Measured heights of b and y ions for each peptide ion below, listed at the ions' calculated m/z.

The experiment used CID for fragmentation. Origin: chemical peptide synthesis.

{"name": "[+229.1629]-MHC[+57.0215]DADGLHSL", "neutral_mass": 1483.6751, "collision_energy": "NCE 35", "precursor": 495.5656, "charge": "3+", "mz": [219.13,249.64,321.17,329.65,356.19,361.21,387.17,414.20,422.69,469.28,480.20,498.27,508.71,526.30,562.74,565.25,633.78,641.33,677.30,712.36,827.39,987.42,1129.50], "intensity": [9.0,6.0,1.0,15.0,7.0,16.0,69.0,4.0,100.0,2.0,39.0,6.0,28.0,15.0,2.0,20.0,35.0,16.0,12.0,17.0,9.0,2.0,3.0], "label": ["y2","b2^2","y6^2","b3^2","y3","b1","b4^2","y8^2","b5^2","y4","b6^2","b2","b7^2","y5","y10^2","b8^2","b9^2","y6","b10^2","y7","y8","y9","b8"]}

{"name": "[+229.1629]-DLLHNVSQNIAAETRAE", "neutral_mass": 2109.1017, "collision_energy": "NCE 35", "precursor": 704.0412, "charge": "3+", "mz": [345.20,354.72,375.20,411.74,430.73,458.28,461.27,476.25,487.75,504.79,551.78,568.82,571.37,595.29,605.29,625.84,644.83,676.33,682.38,708.42,717.90,747.36,753.42,770.38,817.94,822.47,826.92,860.45,868.46,883.46,921.54,946.51,974.49,982.03,1008.57,1102.55,1136.63,1189.58,1250.67,1288.65,1402.69], "intensity": [10.0,20.0,3.0,51.0,2.0,9.0,45.0,24.0,3.0,11.0,2.0,13.0,29.0,2.0,15.0,100.0,1.0,35.0,100.0,11.0,25.0,91.0,15.0,3.0,21.0,5.0,1.0,23.0,5.0,5.0,10.0,4.0,23.0,1.0,3.0,7.0,2.0,28.0,2.0,4.0,2.0], "label": ["b1","b4^2","y3","b5^2","y8^2","b2","b6^2","y4","y9^2","b7^2","y10^2","b8^2","b3","y11^2","y5","b9^2","y12^2","y6","b10^2","b4","b11^2","y7","b12^2","y14^2","b13^2","b5","y15^2","y8","b14^2","y16^2","b6","b15^2","y9","b16^2","b7","y10","b8","y11","b9","y12","y13"]}

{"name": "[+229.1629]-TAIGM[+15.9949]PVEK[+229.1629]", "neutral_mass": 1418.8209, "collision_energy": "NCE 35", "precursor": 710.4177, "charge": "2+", "mz": [331.22,351.22,376.28,402.26,424.74,505.32,515.34,545.31,572.36,604.39,719.40,816.45,848.47,905.50,915.52,1018.58,1044.56,1089.62], "intensity": [25.0,2.0,55.0,59.0,1.0,22.0,100.0,2.0,51.0,5.0,40.0,2.0,13.0,68.0,15.0,19.0,34.0,25.0], "label": ["b1","y4^2","y1","b2","y5^2","y2","b3","y8^2","b4","y3","b5","b6","y5","y6","b7","y7","b8","y8"]}

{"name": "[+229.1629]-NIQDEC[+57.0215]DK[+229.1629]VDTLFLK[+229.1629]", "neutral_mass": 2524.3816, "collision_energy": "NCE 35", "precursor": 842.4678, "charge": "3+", "mz": [344.21,376.28,425.78,457.30,489.36,585.36,636.43,700.38,711.46,731.37,749.51,768.97,780.91,829.43,838.42,850.56,888.95,913.51,945.49,965.59,971.02,989.46,1019.02,1035.05,1064.66,1075.56,1091.60,1104.48,1421.91,1675.84], "intensity": [14.0,27.0,2.0,14.0,15.0,15.0,33.0,58.0,100.0,26.0,11.0,31.0,24.0,15.0,2.0,52.0,11.0,75.0,33.0,15.0,6.0,3.0,39.0,11.0,6.0,19.0,7.0,75.0,2.0,2.0], "label": ["b1","y1","y5^2","b2","y2","b3","y3","b4","y8^2","b8^2","y4","y9^2","b9^2","b5","b10^2","y5","b11^2","y11^2","b12^2","y6","y12^2","b6","b13^2","y13^2","y7","b14^2","y14^2","b7","y8","b10"]}

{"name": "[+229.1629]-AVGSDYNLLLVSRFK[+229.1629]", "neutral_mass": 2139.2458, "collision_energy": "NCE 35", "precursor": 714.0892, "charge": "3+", "mz": [301.21,376.28,400.28,433.28,457.30,489.82,523.34,544.33,546.36,602.90,659.36,659.92,679.45,741.46,766.48,798.97,809.46,822.42,842.49,865.55,871.00,883.00,920.53,936.46,978.63,1049.55,1091.71,1162.63,1204.80,1275.71,1318.84,1374.78,1481.90], "intensity": [15.0,14.0,11.0,2.0,4.0,4.0,24.0,5.0,3.0,4.0,55.0,18.0,3.0,100.0,13.0,6.0,19.0,8.0,9.0,13.0,54.0,10.0,59.0,33.0,16.0,15.0,8.0,7.0,3.0,4.0,1.0,2.0,1.0], "label": ["b1","y1","b2","y5^2","b3","y6^2","y2","b4","y7^2","y8^2","b5","y9^2","y3","y10^2","y4","y11^2","b13^2","b6","y12^2","y5","y13^2","b14^2","y14^2","b7","y6","b8","y7","b9","y8","b10","y9","b11","y10"]}

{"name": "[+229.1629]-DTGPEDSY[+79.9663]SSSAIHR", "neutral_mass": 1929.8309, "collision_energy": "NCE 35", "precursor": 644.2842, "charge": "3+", "mz": [213.13,248.65,292.17,312.18,335.69,345.20,379.20,425.26,446.24,496.30,500.72,503.27,544.23,583.33,600.32,601.75,666.27,670.36,714.79,729.36,743.30,757.40,793.83,844.39,878.87,931.42,1000.42,1087.46,1174.45,1202.48,1261.48,1331.53,1619.67], "intensity": [1.0,12.0,3.0,30.0,4.0,10.0,14.0,37.0,10.0,30.0,12.0,46.0,59.0,45.0,26.0,56.0,8.0,39.0,5.0,68.0,4.0,76.0,12.0,100.0,42.0,22.0,16.0,6.0,10.0,4.0,3.0,1.0,3.0], "label": ["y3^2","y4^2","y5^2","y2","y6^2","b1","y7^2","y3","b2","y4","y8^2","b3","y9^2","y5","b4","y10^2","y11^2","y6","y12^2","b5","y13^2","y7","y14^2","b6","b14^2","b7","y8","y9","b8","y10","b9","y11","b13"]}

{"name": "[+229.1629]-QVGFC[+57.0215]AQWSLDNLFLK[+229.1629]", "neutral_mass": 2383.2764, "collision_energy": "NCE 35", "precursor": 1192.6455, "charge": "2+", "mz": [358.23,376.28,457.30,489.36,514.32,636.43,661.39,749.51,821.42,862.46,863.56,892.45,935.99,978.58,1014.03,1020.51,1091.67,1206.59,1293.62,1364.78,1406.71,1492.84,1521.74,1563.87,1635.78,1723.90,1748.86,1870.97,1895.93,1927.99], "intensity": [11.0,23.0,19.0,25.0,15.0,34.0,22.0,13.0,27.0,4.0,100.0,23.0,1.0,26.0,2.0,66.0,18.0,25.0,17.0,44.0,9.0,11.0,71.0,18.0,12.0,17.0,18.0,5.0,12.0,22.0], "label": ["b1","y1","b2","y2","b3","y3","b4","y4","b5","y12^2","y5","b6","y13^2","y6","y15^2","b7","y7","b8","b9","y9","b10","y10","b11","y11","b12","y12","b13","y13","b14","y14"]}

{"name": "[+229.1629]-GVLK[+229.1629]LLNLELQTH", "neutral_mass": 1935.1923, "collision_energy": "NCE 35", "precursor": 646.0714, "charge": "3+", "mz": [257.12,385.18,386.26,428.80,485.35,498.27,499.34,541.89,598.91,627.31,655.45,719.97,740.39,776.52,825.51,840.54,854.44,891.07,969.69,1082.77], "intensity": [7.0,1.0,2.0,5.0,9.0,5.0,3.0,15.0,25.0,8.0,14.0,100.0,1.0,60.0,1.0,93.0,4.0,61.0,1.0,1.0], "label": ["y2","y3","b2","b4^2","b5^2","y4","b3","b6^2","b7^2","y5","b8^2","b9^2","y6","b10^2","y12^2","b11^2","y7","b12^2","b5","b6"]}

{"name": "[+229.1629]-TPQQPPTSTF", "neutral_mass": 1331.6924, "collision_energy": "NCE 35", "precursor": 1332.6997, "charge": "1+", "mz": [552.27,556.33,649.32,684.39,777.38,781.44,979.54,1002.49,1066.57,1167.62], "intensity": [4.0,11.0,100.0,83.0,6.0,6.0,9.0,85.0,17.0,20.0], "label": ["y5","b3","y6","b4","y7","b5","b7","y9","b8","b9"]}

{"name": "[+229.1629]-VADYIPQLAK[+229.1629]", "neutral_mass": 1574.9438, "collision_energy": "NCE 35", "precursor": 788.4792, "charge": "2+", "mz": [329.24,376.28,400.28,447.31,515.30,560.40,678.37,688.46,791.45,888.50,898.59,1016.56,1061.66,1129.65,1176.68,1200.68,1247.72], "intensity": [10.0,32.0,9.0,23.0,100.0,20.0,93.0,6.0,7.0,2.0,17.0,6.0,77.0,7.0,10.0,10.0,21.0], "label": ["b1","y1","b2","y2","b3","y3","b4","y4","b5","b6","y6","b7","y7","b8","y8","b9","y9"]}

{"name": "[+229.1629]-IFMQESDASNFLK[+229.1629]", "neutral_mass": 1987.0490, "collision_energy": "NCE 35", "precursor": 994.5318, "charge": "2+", "mz": [343.25,376.28,489.36,490.32,620.32,621.36,636.43,749.42,750.47,837.50,878.46,908.54,965.50,1023.57,1080.52,1110.60,1151.56,1238.59,1239.64,1352.64,1367.70,1498.74,1499.70,1612.79,1645.81], "intensity": [18.0,31.0,16.0,35.0,1.0,26.0,17.0,29.0,26.0,26.0,44.0,100.0,17.0,15.0,89.0,44.0,17.0,10.0,31.0,12.0,15.0,19.0,23.0,20.0,35.0], "label": ["b1","y1","y2","b2","y9^2","b3","y3","b4","y4","y5","b5","y6","b6","y7","b7","y8","b8","b9","y9","b10","y10","y11","b11","b12","y12"]}

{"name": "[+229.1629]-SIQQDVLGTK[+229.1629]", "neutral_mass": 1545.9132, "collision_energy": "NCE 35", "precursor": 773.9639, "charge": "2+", "mz": [317.20,376.28,430.29,431.27,477.32,534.34,558.34,559.32,647.43,686.40,746.50,801.43,861.52,900.50,989.58,1013.58,1070.60,1117.64,1171.65,1230.73], "intensity": [16.0,23.0,18.0,2.0,14.0,60.0,23.0,4.0,41.0,19.0,91.0,100.0,22.0,36.0,18.0,42.0,13.0,21.0,10.0,14.0], "label": ["b1","y1","b2","y6^2","y2","y3","b3","y8^2","y4","b4","y5","b5","y6","b6","y7","b7","b8","y8","b9","y9"]}